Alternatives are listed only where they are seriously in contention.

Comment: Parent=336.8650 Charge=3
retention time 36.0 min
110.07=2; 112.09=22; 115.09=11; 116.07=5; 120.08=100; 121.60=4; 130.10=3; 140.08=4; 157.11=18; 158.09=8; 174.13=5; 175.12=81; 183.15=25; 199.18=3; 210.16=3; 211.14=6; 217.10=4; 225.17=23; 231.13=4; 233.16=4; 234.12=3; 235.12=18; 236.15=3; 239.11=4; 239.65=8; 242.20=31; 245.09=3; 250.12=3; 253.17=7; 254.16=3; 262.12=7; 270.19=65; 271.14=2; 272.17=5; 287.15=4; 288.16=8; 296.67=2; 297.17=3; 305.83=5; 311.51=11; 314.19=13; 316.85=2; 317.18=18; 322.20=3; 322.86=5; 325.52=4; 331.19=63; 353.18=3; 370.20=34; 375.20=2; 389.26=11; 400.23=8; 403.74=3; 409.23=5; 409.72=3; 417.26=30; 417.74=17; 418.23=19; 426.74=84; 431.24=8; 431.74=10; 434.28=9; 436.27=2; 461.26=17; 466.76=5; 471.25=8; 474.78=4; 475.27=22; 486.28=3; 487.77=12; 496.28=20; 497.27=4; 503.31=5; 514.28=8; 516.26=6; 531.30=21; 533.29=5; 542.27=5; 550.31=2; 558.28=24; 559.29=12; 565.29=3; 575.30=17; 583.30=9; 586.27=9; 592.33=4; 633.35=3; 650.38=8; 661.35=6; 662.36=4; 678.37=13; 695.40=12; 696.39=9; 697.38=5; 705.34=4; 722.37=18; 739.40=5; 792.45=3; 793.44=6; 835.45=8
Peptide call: RIFNFRR
Posterior probability: 0.99
Alternatives: none
Mods: none | Chemical formula: C46H73N17O9 | Theoretical neutral mass: 1007.5777 Da | Bonds covered: 6 of 6 | Protein match: Polyunsaturated fatty acid lipoxygenase ALOX15B (ALOX15B, O15296) | Protein positions: 215-221 | Taxon: Homo sapiens | Precursor neutral mass: 1007.573 Da | Order not fixed by the main ion series: none
Ion assignments: 120.08 immonium F, 426.74 y6 2+, 175.12 y1, 270.19 b2, 331.19 p-NH3 3+, 370.20 y5 2+, 242.20 a2, 417.26 b3, 112.09 immonium R-NH3, 531.30 b4, 418.23 y6-NH3 2+, 722.37 y5-NH3, 157.11 y1-H2O, 575.30 y4-NH3, 461.26 y3-NH3, 417.74 b6 2+, 314.19 y2-NH3, 678.37 b5, 389.26 a3, 514.28 b4-NH3, 288.16 y4-NH3 2+, 650.38 a5, 158.09 y1-NH3, 835.45 y6-NH3, 239.65 y3 2+, 400.23 b3-NH3, 262.12 internal-FN, 253.17 b2-NH3, 409.23 b6-NH3 2+, 503.31 a4, 739.40 y5, 592.33 y4, 231.13 y3-NH3 2+, 565.29 internal-FNFR, 234.12 internal-FN-CO, 296.67 y4 2+

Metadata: The sample was obtained from Homo sapiens. Protease used: trypsin. The experiment used HCD for fragmentation.